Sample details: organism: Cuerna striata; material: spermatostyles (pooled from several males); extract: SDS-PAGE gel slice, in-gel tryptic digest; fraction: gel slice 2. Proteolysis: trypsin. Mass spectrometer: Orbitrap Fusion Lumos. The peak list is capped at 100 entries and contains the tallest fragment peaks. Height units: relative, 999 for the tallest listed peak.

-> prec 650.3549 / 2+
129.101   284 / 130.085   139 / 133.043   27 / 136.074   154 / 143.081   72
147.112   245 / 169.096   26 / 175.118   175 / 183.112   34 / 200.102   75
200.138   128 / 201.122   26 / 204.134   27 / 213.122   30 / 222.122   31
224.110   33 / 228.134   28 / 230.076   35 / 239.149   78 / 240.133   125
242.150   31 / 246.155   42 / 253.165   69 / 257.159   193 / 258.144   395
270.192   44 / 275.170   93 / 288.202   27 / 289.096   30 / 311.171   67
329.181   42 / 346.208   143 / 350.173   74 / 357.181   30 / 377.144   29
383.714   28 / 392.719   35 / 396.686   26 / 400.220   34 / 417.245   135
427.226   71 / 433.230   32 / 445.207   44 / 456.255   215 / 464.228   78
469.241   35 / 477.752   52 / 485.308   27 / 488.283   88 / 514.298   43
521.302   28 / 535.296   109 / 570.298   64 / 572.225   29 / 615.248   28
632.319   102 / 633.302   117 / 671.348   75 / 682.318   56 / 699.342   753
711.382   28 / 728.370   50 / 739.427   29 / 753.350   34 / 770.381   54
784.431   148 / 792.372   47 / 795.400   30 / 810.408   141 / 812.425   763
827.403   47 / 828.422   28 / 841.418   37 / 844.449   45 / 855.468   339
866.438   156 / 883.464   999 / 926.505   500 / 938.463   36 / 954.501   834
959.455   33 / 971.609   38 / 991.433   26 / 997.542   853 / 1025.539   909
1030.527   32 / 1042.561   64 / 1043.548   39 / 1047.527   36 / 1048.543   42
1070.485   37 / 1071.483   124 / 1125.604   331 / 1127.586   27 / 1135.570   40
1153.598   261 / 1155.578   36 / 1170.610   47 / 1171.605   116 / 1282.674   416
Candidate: LRADNELAAAQK, confident
Modifications: none; Formula: C54H94N18O19; Share of listed intensity explained: 73%; Bond coverage: 9 of 11; Observed mass: 1298.695 Da; Order not fixed by the main ion series: L1-R2, A3-D4
Fragment annotation:
* 129.101 = y1-H2O
* 130.085 = y1-NH3
* 143.081 = AA internal
* 147.112 = y1
* 200.102 = AQ internal
* 230.076 = DN internal
* 253.165 = b2-NH3
* 257.159 = y2-H2O
* 258.144 = y2-NH3
* 270.192 = b2
* 275.170 = y2
* 329.181 = y3-NH3
* 346.208 = y3
* 350.173 = b6(2+)
* 400.220 = y4-NH3
* 417.245 = y4
* 433.230 = b8-H2O(2+)
* 456.255 = b4
* 469.241 = b9-NH3(2+)
* 477.752 = b9(2+)
* 488.283 = y5
* 570.298 = b5
* 671.348 = a6
* 682.318 = b6-NH3
* 699.342 = b6
* 784.431 = a7
* 795.400 = b7-NH3
* 812.425 = b7
* 844.449 = y8
* 855.468 = a8
* 866.438 = b8-NH3
* 883.464 = b8
* 926.505 = a9
* 954.501 = b9
* 997.542 = a10
* 1025.539 = b10
* 1030.527 = y10
* 1125.604 = a11
* 1135.570 = b11-H2O
* 1153.598 = b11